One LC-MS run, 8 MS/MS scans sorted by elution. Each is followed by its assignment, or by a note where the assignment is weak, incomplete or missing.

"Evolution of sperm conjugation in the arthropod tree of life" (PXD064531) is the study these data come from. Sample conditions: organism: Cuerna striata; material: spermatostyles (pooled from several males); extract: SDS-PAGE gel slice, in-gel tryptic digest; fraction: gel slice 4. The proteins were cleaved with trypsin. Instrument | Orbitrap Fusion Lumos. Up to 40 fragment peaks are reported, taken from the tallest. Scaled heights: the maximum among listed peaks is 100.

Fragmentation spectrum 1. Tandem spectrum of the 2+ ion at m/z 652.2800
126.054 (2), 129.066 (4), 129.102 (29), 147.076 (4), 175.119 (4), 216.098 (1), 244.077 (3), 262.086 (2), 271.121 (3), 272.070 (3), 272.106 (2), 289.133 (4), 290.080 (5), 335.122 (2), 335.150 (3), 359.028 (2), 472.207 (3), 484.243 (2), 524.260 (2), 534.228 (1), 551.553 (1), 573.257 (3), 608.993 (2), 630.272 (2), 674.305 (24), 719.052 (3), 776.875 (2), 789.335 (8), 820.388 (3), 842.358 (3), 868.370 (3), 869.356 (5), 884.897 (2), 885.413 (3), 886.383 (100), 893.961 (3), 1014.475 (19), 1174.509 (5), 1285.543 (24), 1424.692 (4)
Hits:
- EC(+57.02)KPDTTHC(+57.02)R (confidence 99%)
Annotated peaks:
886.383	y7
674.305	y5
1014.475	y8
789.335	y6
869.356	y7-NH3
290.080	b2
1174.509	y9
289.133	internal C(+57.02)K
175.119	y1
272.070	b2-H2O
573.257	y4
868.370	y7-H2O
472.207	y3
335.150	y2
262.086	a2

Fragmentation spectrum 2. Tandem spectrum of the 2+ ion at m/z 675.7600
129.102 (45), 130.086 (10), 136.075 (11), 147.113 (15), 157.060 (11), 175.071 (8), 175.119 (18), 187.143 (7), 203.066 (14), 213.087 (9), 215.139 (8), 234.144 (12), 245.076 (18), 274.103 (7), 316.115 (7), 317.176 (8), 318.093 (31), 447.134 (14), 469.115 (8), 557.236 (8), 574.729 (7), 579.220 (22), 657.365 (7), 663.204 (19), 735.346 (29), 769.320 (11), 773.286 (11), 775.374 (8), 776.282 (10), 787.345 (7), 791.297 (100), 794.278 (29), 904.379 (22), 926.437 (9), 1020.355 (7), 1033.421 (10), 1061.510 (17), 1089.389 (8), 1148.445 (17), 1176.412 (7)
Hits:
- SDDELPDYC(+57.02)SK plus a sodium ion in place of a proton (+21.982 Da), site not determined (confidence 90%)
Annotated peaks:
791.297	y6
129.102	y1-H2O
318.093	b3
794.278	b7
904.379	y7
245.076	internal DE
1148.445	y9
147.113	y1
447.134	b4
203.066	b2
234.144	y2
773.286	y6-H2O
136.075	imm(Y)
130.086	y1-NH3
1033.421	y8
557.236	y4
175.071	a2
574.729	y9++

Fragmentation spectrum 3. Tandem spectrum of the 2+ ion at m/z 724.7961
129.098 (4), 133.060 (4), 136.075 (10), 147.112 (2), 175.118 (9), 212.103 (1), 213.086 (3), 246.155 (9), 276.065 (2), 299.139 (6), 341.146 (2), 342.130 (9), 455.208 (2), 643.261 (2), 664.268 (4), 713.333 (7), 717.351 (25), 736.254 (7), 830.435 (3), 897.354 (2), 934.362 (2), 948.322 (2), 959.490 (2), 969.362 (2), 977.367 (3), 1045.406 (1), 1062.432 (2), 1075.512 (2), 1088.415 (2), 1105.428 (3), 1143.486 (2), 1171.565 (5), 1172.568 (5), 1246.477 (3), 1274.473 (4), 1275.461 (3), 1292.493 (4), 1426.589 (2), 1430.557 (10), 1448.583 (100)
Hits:
- YYQGSDNFYNR with a sodium ion in place of a proton (+21.982 Da) (unlocalised) (confidence 35%)
Annotated peaks:
1448.583	prec
136.075	imm(Y)
175.118	y1
713.333	y5
736.254	b6
299.139	a2
1274.473	b10
1105.428	y9-NH3
1246.477	a10
977.367	y8-NH3
643.261	y10++

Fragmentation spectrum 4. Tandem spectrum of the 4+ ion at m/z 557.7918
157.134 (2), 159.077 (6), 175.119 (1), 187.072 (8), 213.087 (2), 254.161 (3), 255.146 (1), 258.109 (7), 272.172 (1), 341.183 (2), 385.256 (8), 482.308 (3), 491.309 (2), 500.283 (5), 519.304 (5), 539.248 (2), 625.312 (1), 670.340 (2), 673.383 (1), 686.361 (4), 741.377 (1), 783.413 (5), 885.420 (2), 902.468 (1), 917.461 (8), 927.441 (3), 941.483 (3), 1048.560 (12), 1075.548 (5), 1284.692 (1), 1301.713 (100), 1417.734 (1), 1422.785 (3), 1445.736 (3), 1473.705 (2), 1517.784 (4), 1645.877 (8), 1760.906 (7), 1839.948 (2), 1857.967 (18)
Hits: unknown

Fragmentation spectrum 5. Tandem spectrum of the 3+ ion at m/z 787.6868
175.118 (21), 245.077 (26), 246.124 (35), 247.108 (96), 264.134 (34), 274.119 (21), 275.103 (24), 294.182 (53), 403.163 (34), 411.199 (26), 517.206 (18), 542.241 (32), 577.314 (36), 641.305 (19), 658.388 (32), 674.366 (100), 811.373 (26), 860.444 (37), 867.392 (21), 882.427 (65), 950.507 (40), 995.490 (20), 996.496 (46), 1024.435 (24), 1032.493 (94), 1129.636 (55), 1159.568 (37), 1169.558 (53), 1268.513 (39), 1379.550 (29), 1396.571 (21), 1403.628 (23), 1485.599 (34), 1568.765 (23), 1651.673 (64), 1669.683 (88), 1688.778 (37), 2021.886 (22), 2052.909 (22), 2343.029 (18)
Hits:
- QYQDEEEFDRYPSPPWFK (confidence 60%)
Annotated peaks:
674.366	y5
1669.683	b13-H2O
294.182	y2
577.314	y4
403.163	b3-NH3
1485.599	b11-H2O
264.134	a2
275.103	b2-NH3
1568.765	y12
2052.909	y16-NH3
274.119	b2-H2O
517.206	b4-H2O

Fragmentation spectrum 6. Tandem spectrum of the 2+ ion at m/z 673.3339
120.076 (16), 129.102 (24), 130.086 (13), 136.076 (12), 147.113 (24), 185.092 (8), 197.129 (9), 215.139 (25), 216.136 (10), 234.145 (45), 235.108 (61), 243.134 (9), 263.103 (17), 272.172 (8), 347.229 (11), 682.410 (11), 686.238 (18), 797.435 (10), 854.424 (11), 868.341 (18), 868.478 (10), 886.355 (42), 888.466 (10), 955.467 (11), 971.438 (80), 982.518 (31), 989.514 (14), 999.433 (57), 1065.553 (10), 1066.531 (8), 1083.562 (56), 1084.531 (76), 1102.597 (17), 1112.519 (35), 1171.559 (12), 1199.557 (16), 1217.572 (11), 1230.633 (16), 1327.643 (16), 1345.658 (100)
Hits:
- DFTNADLSILSK with a sodium ion in place of a proton (+21.982 Da); the site is not settled (confidence 90%)
Annotated peaks:
1345.658	prec
971.438	a9
1084.531	a10
235.108	a2
999.433	b9
1083.562	y10
234.145	y2
886.355	b8
1112.519	b10
982.518	y9
129.102	y1-H2O
147.113	y1
868.341	b8-H2O
686.238	b6
263.103	b2
1230.633	y11
1199.557	b11
130.086	y1-NH3
1171.559	a11
347.229	y3
797.435	y7
868.478	y8
1065.553	y10-H2O
216.136	y2-H2O
1066.531	y10-NH3

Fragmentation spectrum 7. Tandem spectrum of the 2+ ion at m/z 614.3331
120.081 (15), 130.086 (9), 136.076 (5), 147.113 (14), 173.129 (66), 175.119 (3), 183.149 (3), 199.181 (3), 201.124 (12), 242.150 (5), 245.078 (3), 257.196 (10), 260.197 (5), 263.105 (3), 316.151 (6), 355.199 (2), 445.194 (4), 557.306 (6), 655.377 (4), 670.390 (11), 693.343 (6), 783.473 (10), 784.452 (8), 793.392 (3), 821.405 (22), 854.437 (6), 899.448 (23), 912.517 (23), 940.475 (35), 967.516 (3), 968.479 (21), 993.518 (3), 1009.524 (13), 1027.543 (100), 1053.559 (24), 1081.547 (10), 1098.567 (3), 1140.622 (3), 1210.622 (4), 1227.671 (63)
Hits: unidentified

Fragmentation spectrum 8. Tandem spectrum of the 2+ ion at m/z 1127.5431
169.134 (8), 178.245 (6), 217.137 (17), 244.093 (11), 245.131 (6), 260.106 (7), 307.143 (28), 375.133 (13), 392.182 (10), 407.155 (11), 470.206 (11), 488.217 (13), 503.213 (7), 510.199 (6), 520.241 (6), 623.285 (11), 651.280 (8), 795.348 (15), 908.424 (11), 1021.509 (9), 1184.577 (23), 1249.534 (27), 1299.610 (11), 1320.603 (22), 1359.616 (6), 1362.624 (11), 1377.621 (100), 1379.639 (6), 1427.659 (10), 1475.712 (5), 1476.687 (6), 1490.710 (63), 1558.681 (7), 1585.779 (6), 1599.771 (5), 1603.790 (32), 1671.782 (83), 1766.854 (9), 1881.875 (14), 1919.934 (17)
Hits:
- IMQDYLIGGTVTLEDLYC(+57.02)K, carrying a sodium ion in place of a proton (+21.982 Da) at an undetermined site (confidence 90%)
Annotated peaks:
1377.621	y12
1671.782	b15
1490.710	y13
1603.790	y14
307.143	y2
1320.603	y11
217.137	a2
1881.875	y16
375.133	internal MQD
488.217	b4
407.155	internal QDY
244.093	internal QD
623.285	y10-H2O++
470.206	y3
392.182	internal DYL
1766.854	y15
651.280	b5
260.106	internal MQ
1359.616	y12-H2O
520.241	internal QDYL
1585.779	y14-H2O
245.131	b2